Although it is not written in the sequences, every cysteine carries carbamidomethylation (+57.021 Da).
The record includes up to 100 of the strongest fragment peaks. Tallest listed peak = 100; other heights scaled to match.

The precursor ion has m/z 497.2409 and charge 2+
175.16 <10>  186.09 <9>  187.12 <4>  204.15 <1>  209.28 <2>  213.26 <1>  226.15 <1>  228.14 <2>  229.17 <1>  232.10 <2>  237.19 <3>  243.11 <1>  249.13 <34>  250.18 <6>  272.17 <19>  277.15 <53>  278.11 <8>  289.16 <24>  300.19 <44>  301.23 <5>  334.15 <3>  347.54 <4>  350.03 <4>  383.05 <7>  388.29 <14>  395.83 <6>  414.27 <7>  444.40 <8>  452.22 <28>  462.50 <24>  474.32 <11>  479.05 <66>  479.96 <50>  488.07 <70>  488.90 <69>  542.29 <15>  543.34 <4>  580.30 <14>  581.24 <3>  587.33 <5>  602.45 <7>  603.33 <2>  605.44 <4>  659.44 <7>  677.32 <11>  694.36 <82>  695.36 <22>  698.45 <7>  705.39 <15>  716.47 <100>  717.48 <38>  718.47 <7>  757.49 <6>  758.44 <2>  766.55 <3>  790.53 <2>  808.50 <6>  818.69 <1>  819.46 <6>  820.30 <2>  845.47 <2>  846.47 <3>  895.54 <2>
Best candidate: [Formyl]-SAINQYNR
Estimated probability: 85%
Formula: C41H64N14O15
Monoisotopic mass: 992.4676 Da
Explained intensity: 39%
Cleavages seen: 6 of 7
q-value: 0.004
Protein match: Transcription regulatory protein SNF2 (SNF2, P22082)
Location: 611-618
Organism: Saccharomyces cerevisiae
Stretches of unproven order: S1-A2
Labelled peaks: y(1) = 175.16, b(2) = 187.12, a(3) or y(2)-NH3 = 272.17, y(2) = 289.16, b(3) = 300.19, b(4) = 414.27, y(3) = 452.22, parent-H2O²⁺ = 488.07, b(5) = 542.29, b(5)+i = 543.34, y(4) = 580.30, y(4)+i = 581.24, y(5)-NH3 or a(6) = 677.32, y(5) = 694.36, y(5)+i = 695.36, b(6) = 705.39, b(7) = 819.46, b(7)+i = 820.30

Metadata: The origin of the sample is Saccharomyces cerevisiae. Sample conditions: material: Snf2-GFP affinity purification; extract: GFP nanobody pull-down, in-gel trypsin digest. Digestion: trypsin. Instrument | Orbitrap Fusion. Fragments were measured at unit resolution, so match them within 0.5 m/z.